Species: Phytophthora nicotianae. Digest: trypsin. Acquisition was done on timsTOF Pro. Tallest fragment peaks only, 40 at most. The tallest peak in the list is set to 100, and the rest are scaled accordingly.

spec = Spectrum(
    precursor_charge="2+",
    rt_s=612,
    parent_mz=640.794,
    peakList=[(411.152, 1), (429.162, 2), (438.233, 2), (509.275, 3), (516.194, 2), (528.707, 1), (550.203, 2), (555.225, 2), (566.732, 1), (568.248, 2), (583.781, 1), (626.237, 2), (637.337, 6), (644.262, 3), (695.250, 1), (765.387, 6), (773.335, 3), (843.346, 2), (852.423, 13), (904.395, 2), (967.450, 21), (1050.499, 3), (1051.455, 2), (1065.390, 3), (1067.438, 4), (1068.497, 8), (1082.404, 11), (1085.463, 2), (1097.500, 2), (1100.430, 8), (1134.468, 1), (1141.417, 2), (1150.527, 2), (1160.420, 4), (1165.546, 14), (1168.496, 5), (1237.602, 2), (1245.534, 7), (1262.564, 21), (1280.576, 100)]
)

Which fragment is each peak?
411.152 b4-18, 429.162 b4, 438.233 y4, 509.275 y5, 516.194 b5, 626.237 b6-18, 637.337 y6, 644.262 b6, 765.387 y7, 843.346 b8, 852.423 y8, 967.450 y9, 1050.499 y10-18, 1051.455 y10-17, 1068.497 y10, 1134.468 b11, 1165.546 y11, 1280.576 precursor

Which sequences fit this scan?
DPTDSQQAGSFK
Est. probability: 0.99
Also possible: none found

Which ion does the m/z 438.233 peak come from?
That peak, m/z 438.233, is y4: the last 4 residues (GSFK), charge 1+.